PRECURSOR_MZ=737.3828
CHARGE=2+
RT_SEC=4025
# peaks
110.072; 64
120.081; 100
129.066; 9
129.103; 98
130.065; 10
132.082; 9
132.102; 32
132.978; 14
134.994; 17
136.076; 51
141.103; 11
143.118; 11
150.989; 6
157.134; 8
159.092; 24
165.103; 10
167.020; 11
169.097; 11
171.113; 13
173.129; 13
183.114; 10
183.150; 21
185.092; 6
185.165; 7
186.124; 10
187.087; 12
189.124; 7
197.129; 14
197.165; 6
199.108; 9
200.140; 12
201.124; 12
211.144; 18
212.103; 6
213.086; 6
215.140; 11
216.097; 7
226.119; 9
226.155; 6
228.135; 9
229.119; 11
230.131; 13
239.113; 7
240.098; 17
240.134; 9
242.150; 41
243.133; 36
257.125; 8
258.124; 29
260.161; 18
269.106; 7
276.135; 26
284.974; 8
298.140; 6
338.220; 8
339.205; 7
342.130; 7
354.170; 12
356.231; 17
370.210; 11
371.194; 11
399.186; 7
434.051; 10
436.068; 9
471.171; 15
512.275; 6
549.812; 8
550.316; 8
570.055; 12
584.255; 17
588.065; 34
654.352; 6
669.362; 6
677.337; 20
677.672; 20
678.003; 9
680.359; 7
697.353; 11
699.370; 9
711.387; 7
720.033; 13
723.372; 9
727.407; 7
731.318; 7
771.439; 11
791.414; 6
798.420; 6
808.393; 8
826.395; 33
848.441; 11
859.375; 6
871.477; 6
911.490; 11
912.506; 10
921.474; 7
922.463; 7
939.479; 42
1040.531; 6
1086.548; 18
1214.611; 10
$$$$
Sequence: KNLPDEEIFQQL - high, 99%
PTMs: none
Molecular formula: C66H104N16O22
Precursor mass error: -0.0 ppm
Backbone bonds with an ion: 7 of 11
From protein: COMM domain-containing protein 8 (COMMD8, Q9NX08)
Position in protein: 68-79
Organism: Homo sapiens
Fragment ions:
ion	m/z
Imm-F	120.081
y1	132.102
b2-NH3	226.119
y2-H2O	242.150
y2-NH3	243.133
y2	260.161
b3-H2O	338.220
b3-NH3	339.205
int PDE	342.130
b3	356.231
y3-H2O	370.210
y3-NH3	371.194
int PDEE	471.171
int PDEEI	584.255
a6	669.362
b6	697.353
b7	826.395
a8	911.490
b8-H2O	921.474
b8	939.479
b9	1086.548
b10	1214.611

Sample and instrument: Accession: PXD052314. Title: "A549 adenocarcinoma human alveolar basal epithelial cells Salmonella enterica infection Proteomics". Organisms in this study: Escherichia coli and Homo sapiens. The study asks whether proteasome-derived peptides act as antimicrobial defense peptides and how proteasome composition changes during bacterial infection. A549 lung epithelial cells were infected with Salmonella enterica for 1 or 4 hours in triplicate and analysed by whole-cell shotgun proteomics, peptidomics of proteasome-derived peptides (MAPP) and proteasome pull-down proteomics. Recorded for this sample: strain: A549; material: cells. The peptides were not produced by a protease digestion step. Instrument used: Orbitrap Exploris 480. Fragmentation used: HCD.